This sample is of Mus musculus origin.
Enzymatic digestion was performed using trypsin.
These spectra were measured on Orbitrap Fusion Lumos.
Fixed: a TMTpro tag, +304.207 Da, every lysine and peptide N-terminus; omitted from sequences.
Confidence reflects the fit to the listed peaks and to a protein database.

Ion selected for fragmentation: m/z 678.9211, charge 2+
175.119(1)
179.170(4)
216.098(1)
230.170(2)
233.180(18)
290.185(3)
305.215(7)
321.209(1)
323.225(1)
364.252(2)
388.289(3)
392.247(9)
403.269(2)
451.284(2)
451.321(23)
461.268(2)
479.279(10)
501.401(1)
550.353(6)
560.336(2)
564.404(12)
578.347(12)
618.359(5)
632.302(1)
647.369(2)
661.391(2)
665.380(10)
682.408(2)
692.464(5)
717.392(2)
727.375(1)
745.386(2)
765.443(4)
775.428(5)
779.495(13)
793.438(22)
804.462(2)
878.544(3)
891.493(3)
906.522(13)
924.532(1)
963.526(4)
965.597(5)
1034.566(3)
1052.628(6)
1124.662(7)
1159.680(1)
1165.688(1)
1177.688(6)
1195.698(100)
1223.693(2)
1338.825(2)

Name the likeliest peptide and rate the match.
SSVSQIK
Assignment confidence: near certain, 99%

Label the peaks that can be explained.
216.098 (SQ internal) | 305.215 (cleaved tag) | 364.252 (a1) | 392.247 (b1) | 451.284 (a2) | 451.321 (y1) | 461.268 (b2-H2O) | 479.279 (b2) | 550.353 (a3) | 560.336 (b3-H2O) | 564.404 (y2) | 578.347 (b3) | 647.369 (b4-H2O) | 665.380 (b4) | 692.464 (y3) | 765.443 (a5) | 775.428 (b5-H2O) | 779.495 (y4) | 793.438 (b5) | 906.522 (b6) | 965.597 (y6)

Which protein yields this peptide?
Svs2 protein (Semg1, Q3B802), residues 136 to 142 (shared; other genes: 1).

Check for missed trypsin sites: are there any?
Zero.

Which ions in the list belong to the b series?
b1, b2, b3, b4, b5 and b6.

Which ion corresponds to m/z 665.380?
m/z 665.380 is b4: the first 4 residues (SSVS), charge 1+.